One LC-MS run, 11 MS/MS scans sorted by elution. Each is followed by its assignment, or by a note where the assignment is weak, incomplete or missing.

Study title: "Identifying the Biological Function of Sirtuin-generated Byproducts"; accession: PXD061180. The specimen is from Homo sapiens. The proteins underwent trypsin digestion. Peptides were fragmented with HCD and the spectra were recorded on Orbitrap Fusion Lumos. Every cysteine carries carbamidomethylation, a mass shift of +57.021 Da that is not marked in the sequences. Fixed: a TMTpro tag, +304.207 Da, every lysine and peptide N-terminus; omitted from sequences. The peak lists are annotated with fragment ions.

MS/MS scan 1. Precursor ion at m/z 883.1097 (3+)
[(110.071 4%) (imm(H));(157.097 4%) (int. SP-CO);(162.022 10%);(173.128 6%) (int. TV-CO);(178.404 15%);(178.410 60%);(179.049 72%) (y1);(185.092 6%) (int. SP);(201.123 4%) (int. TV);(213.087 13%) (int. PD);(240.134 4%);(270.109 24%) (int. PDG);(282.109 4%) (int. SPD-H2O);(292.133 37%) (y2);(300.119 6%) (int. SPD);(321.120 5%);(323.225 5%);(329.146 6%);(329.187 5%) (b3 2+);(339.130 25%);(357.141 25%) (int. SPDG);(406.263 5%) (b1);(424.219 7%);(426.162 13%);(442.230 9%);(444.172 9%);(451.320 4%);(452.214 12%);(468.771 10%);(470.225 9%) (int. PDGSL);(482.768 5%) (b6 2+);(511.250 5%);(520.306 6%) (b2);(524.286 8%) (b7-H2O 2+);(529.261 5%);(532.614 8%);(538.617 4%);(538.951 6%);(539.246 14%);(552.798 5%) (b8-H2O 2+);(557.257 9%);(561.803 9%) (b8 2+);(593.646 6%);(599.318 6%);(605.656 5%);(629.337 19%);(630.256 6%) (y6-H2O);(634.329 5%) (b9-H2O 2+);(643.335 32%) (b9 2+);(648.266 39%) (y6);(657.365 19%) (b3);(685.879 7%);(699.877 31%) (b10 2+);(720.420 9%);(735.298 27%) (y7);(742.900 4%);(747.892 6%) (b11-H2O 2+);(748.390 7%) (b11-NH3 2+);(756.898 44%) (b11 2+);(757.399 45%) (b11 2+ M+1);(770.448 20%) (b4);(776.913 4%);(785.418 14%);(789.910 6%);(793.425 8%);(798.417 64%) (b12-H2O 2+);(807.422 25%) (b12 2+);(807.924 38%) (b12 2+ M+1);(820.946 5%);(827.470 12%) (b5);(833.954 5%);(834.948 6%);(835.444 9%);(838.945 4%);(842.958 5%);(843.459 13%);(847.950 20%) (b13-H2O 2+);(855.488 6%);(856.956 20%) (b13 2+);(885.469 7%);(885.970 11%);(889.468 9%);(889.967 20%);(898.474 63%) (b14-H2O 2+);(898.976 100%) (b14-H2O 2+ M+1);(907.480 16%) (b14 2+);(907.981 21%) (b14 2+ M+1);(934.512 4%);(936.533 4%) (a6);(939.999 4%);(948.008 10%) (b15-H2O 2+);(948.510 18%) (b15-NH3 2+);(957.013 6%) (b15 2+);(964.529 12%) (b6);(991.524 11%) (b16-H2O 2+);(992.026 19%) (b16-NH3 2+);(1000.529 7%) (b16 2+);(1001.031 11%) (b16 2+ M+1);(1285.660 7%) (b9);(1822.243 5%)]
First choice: TNHIGHTGYLNTVTVSPDGSLC
Reliability: very strong, 99%
Next best: none
Monoisotopic mass: 2646.3033 Da; Observed mass: 2646.307 Da; Cleavage: one end was not made by the enzyme

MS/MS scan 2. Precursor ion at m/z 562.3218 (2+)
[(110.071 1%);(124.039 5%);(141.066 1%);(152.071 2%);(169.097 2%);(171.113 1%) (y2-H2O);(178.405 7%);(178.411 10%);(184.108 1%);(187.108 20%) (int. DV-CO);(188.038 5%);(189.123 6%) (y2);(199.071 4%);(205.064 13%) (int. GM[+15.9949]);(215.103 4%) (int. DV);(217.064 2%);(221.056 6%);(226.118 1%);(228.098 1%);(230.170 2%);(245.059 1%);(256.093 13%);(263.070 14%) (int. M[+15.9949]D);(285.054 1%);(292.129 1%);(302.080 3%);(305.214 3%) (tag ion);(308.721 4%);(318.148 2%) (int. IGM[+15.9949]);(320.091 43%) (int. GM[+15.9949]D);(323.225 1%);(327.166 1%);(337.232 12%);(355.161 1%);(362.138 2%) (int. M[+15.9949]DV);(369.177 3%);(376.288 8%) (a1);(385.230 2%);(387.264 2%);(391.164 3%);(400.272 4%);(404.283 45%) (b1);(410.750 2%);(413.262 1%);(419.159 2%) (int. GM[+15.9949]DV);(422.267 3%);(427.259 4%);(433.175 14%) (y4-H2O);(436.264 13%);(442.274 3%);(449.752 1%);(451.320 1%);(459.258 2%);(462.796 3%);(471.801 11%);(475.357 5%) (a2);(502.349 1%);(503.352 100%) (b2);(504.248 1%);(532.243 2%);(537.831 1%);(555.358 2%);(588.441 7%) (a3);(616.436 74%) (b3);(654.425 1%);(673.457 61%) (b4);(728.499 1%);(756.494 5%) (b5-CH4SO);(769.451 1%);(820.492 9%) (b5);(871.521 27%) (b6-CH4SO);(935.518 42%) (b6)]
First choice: VVIGM[+15.9949]DVA
Reliability: very strong, 99%
Next best: none
Monoisotopic mass: 1122.6279 Da; Observed mass: 1122.629 Da; Cleavage: one end was not made by the enzyme

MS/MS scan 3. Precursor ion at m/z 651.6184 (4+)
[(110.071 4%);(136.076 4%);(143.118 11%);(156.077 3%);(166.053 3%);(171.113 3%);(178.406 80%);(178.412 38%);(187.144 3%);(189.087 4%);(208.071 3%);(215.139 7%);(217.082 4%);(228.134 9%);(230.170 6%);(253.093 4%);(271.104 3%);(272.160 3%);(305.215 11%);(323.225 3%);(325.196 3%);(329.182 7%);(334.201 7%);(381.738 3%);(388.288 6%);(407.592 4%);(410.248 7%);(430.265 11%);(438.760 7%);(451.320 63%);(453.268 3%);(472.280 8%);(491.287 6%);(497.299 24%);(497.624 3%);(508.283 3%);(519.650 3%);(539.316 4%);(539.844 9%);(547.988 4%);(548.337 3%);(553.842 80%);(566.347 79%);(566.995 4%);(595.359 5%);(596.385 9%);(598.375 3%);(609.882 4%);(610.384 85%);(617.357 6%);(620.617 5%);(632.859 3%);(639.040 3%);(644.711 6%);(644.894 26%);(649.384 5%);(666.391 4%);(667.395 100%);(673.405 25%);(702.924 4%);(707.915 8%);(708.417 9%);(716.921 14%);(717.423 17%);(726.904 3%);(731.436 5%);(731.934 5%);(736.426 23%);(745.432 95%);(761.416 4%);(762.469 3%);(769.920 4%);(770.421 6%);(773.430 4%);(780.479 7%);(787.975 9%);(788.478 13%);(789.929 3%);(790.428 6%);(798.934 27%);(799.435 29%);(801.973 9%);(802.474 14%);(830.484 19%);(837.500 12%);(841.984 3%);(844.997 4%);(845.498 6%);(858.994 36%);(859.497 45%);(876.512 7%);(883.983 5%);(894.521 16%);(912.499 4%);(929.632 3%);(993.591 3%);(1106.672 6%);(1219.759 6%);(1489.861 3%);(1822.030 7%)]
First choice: none found
Observed mass: 2602.444 Da

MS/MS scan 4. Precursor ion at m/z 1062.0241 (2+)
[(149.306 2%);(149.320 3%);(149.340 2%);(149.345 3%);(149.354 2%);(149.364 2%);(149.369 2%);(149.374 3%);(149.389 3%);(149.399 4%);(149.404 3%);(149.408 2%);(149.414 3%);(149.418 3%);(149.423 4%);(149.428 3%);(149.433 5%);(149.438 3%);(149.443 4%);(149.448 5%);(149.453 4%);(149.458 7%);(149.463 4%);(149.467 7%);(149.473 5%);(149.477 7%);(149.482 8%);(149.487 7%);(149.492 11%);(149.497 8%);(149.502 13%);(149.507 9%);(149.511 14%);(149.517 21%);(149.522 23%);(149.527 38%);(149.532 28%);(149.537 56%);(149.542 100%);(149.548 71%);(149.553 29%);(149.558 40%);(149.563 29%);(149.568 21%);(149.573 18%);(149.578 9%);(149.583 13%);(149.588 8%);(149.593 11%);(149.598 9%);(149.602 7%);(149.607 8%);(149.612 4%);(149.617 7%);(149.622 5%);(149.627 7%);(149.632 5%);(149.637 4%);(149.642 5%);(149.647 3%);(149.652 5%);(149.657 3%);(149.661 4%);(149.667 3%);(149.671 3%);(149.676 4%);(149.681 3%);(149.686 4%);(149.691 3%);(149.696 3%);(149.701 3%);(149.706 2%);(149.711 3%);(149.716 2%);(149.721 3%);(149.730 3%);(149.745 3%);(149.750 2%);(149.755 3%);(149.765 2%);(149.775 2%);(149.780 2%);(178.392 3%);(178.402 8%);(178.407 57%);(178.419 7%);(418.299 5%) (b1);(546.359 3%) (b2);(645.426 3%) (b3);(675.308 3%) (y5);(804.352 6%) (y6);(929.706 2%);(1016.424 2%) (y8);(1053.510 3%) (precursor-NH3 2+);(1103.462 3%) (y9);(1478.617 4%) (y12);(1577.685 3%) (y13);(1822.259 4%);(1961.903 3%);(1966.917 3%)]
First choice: LQVFNNSPDESSYYR
Reliability: weak, 40%
Next best: none
Observed mass: 2122.034 Da

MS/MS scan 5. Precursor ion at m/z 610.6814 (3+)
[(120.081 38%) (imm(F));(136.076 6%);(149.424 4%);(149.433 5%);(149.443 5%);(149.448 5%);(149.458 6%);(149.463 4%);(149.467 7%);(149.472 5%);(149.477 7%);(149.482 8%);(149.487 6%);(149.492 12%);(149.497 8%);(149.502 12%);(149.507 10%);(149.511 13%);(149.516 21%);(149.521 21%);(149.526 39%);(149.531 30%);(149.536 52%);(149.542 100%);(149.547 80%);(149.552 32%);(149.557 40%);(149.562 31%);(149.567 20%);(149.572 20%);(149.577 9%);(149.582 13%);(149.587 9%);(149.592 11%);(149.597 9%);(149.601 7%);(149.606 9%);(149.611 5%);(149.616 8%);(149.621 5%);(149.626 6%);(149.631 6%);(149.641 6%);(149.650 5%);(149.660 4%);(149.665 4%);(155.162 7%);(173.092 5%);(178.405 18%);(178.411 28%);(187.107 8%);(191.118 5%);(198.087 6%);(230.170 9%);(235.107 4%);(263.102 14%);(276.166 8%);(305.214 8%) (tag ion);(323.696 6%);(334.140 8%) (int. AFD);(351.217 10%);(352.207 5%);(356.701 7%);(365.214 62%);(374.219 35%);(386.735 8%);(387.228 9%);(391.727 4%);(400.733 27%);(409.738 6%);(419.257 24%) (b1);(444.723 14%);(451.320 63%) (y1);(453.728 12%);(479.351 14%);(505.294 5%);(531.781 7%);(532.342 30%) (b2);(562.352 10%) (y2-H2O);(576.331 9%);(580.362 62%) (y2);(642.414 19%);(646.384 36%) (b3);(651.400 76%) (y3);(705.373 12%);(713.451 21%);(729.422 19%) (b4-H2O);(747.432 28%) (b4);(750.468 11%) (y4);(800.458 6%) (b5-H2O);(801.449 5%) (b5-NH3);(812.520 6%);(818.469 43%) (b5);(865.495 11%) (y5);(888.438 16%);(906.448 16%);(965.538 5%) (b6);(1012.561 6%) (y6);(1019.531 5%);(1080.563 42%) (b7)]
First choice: NLNTAFDVAEK
Reliability: very strong, 99%
Next best: none
Monoisotopic mass: 1829.0180 Da; Observed mass: 1829.022 Da; Cleavage: one end was not made by the enzyme

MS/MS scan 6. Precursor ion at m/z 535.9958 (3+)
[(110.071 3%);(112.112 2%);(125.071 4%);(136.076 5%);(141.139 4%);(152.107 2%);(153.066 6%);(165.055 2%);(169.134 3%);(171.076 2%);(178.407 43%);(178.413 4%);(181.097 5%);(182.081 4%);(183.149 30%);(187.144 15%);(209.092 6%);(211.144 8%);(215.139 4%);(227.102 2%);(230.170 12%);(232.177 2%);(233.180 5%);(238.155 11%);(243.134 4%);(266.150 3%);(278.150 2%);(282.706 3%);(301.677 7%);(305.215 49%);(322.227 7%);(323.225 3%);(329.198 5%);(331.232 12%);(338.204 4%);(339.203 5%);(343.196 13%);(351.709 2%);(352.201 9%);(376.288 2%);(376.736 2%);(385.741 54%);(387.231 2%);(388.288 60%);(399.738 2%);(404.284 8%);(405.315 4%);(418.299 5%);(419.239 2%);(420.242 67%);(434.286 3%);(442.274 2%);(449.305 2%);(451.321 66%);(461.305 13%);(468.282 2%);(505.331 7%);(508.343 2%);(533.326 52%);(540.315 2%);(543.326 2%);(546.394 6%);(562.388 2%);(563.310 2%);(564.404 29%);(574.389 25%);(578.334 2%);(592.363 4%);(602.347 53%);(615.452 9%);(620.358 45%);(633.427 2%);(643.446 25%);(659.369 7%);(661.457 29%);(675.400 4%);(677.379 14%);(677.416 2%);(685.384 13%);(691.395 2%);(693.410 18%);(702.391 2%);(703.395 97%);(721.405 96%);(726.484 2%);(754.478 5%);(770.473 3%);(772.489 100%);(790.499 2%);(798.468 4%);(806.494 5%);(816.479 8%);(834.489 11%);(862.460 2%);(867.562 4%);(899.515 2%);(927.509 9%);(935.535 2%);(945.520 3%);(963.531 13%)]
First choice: not identified
Observed mass: 1604.966 Da

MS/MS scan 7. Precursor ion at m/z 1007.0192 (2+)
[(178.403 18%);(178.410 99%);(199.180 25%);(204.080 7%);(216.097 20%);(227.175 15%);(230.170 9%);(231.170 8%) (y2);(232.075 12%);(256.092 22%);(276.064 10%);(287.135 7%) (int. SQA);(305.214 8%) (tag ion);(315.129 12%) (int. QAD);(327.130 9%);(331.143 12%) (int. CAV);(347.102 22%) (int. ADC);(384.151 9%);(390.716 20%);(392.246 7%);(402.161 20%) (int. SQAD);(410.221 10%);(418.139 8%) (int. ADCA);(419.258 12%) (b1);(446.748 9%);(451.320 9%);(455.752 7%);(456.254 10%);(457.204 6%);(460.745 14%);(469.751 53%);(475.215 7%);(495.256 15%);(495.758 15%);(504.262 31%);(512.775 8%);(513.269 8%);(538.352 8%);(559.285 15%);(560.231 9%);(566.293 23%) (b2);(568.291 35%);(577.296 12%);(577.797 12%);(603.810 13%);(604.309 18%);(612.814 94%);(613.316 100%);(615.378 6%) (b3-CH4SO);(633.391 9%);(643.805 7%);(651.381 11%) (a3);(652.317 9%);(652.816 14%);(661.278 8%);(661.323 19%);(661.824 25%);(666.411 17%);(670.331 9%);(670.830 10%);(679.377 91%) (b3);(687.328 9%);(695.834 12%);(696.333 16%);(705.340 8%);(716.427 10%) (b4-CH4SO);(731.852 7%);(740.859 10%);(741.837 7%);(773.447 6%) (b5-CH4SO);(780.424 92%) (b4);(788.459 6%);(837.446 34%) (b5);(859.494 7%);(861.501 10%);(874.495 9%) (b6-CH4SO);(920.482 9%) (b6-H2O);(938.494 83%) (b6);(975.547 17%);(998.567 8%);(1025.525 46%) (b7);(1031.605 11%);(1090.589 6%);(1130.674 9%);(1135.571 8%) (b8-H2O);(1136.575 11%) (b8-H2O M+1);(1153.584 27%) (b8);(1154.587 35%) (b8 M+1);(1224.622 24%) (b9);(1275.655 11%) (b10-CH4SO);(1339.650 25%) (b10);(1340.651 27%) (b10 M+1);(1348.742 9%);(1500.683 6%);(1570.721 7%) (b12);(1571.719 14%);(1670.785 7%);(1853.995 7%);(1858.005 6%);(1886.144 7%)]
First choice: NM[+15.9949]ITGTSQADCAVLIV
Reliability: very strong, 99%
Next best: none
Monoisotopic mass: 2012.0243 Da; Observed mass: 2012.024 Da; Cleavage: one end was not made by the enzyme

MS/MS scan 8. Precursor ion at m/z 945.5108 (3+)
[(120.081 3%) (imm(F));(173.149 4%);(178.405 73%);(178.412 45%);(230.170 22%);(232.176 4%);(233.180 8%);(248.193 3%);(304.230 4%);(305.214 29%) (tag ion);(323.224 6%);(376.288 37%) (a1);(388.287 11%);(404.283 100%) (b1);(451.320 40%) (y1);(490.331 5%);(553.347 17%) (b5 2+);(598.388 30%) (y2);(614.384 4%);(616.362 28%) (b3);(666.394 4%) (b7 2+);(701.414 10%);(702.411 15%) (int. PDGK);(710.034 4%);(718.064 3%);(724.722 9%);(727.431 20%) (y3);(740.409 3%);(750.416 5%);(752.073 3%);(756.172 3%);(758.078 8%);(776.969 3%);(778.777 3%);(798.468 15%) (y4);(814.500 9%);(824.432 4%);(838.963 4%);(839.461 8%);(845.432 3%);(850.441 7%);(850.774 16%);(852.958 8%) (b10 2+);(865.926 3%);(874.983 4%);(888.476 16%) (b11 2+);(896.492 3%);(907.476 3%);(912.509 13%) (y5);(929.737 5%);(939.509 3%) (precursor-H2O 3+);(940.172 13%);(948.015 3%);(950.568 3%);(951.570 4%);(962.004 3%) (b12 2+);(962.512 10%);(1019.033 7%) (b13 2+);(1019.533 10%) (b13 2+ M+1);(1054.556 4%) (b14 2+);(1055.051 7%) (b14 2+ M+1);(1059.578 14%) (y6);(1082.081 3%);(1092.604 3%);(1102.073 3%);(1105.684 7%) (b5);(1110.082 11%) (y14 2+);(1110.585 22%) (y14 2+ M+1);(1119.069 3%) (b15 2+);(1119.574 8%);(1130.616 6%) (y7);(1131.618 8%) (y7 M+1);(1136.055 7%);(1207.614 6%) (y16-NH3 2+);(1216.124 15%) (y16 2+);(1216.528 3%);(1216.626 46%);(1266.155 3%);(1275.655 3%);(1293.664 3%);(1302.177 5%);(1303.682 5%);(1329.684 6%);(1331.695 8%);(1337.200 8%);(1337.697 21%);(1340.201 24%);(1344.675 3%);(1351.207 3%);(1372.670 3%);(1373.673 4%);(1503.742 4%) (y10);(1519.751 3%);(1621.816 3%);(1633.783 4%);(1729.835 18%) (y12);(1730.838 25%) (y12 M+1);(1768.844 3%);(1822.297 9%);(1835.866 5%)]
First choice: VPDGKPEN[-17.0265]EFAFNAEFK
Reliability: moderate, 70%
Next best: none
Observed mass: 2833.511 Da

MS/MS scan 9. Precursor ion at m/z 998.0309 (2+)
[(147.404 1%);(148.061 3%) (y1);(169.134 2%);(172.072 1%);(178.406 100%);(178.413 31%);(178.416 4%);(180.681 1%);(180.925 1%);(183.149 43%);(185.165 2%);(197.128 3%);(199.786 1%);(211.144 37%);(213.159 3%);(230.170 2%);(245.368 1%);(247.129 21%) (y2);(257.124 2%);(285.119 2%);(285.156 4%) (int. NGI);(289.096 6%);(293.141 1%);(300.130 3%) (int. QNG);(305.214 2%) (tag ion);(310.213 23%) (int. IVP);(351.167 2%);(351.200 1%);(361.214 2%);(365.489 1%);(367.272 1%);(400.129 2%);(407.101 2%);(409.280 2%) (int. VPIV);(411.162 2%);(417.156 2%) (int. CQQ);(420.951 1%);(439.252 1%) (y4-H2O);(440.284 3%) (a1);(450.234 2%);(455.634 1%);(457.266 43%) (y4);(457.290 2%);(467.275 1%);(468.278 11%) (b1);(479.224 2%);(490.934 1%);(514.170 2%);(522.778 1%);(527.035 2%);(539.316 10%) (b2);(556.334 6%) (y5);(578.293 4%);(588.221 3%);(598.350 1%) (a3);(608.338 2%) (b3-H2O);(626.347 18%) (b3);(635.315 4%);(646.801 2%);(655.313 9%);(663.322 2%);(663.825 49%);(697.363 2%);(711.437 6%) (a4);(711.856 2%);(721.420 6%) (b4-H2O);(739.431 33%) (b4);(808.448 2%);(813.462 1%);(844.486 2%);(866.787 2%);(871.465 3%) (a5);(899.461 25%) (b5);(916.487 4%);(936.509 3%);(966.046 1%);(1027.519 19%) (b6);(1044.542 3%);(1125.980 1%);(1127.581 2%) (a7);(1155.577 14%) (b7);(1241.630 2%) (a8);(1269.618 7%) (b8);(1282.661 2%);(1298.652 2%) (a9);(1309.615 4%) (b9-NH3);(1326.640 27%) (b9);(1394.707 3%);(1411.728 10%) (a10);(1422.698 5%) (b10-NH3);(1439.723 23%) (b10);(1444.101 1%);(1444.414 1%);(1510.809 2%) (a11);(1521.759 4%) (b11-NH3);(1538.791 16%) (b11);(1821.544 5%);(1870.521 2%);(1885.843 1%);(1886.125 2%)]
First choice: YASICQQNGIVPIVE
Reliability: strong, 90%
Next best: YASICQQNGLVPIVE [very weak, 5%]
I/L variants: identical fragment masses.
Monoisotopic mass: 1994.0468 Da; Observed mass: 1994.047 Da; Cleavage: one end was not made by the enzyme

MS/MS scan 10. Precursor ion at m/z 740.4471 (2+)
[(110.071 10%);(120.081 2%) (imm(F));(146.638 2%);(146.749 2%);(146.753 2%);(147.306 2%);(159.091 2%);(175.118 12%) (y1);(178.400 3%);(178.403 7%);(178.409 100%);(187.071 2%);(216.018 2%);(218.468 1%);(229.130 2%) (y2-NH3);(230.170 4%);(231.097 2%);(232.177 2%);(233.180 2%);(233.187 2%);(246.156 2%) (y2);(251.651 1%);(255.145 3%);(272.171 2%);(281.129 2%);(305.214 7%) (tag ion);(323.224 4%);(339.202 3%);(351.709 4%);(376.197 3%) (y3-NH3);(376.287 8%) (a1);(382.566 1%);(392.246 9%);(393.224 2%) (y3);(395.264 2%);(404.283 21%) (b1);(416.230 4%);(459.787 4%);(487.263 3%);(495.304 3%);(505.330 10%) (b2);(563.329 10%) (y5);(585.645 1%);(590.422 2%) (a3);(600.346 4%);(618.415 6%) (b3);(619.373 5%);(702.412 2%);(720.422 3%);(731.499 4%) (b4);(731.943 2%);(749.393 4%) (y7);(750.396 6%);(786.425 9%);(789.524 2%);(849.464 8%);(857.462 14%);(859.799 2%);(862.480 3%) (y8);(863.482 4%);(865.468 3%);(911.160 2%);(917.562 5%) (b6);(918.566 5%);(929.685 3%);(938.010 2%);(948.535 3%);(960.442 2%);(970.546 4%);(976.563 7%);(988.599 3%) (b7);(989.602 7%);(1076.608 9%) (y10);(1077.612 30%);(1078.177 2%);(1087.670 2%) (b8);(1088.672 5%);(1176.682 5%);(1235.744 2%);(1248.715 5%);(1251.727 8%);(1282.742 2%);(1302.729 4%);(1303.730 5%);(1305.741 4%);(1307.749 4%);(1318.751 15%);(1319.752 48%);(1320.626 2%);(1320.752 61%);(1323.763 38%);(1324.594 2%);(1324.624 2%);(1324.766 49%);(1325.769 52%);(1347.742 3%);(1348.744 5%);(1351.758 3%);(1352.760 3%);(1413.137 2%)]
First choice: VTLIGEAVFAR
Reliability: strong, 90%
Next best: none
Monoisotopic mass: 1478.8782 Da; Observed mass: 1478.880 Da; Cleavage: one end was not made by the enzyme

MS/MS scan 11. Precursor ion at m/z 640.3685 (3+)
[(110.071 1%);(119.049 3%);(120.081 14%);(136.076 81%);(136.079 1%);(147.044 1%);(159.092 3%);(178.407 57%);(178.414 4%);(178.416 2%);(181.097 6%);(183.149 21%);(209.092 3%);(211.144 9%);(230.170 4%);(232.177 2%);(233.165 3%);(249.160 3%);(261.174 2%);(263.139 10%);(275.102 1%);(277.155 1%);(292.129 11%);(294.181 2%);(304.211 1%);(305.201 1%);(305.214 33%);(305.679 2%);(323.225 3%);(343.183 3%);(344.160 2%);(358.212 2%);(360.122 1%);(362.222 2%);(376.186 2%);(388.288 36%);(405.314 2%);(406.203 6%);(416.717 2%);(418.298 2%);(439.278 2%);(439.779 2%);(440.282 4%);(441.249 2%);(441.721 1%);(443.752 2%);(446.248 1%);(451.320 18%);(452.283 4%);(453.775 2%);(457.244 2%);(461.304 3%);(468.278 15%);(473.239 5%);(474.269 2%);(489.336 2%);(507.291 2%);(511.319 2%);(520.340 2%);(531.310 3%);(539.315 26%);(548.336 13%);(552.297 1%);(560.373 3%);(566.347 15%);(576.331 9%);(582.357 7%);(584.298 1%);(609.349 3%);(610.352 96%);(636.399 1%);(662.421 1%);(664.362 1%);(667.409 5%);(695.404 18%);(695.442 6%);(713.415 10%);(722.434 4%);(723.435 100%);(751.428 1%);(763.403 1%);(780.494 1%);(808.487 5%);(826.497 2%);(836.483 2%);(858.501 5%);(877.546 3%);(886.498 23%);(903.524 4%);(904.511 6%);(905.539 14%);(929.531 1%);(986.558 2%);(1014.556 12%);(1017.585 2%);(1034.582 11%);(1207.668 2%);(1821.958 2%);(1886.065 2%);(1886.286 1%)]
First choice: none found
Observed mass: 1918.084 Da